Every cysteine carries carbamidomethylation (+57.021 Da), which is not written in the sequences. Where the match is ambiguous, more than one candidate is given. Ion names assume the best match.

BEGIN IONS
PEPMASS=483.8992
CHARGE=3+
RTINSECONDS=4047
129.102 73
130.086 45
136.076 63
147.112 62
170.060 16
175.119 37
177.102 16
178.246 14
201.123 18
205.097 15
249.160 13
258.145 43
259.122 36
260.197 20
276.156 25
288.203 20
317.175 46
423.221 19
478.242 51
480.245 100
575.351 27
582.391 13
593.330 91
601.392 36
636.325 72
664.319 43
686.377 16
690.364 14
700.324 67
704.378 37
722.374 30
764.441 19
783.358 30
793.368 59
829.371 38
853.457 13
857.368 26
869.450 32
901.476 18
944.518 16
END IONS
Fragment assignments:
y1 +K: 147.112
y2 +E: 276.156
y3 +F: 423.221
y4 +G: 480.245
y5 +I: 593.330
y6 +E: 722.374
b6: 857.368
y1-H2O: 129.102
y1-NH3: 130.086
y2-H2O: 258.145
b4-CH4SO: 478.242
b5-CH4SO: 664.319
b6-CH4SO: 793.368
a6: 829.371
Proposed sequence: HKEM[+15.9949]WEIGFEK (confidence 99%)
Monoisotopic mass: 1448.6758 Da | Matched intensity: 49% | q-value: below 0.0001 | From protein: Cytosol aminopeptidase (g.14109, A0A1B6FE83) | Protein positions: 195-205 | Residues whose order the peaks leave open: H1-W5

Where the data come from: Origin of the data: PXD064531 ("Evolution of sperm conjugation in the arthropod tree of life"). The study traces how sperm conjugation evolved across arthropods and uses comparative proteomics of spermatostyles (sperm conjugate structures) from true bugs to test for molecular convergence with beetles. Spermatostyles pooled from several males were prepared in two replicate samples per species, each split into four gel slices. The proteins underwent trypsin digestion. Data were collected on Orbitrap Fusion Lumos.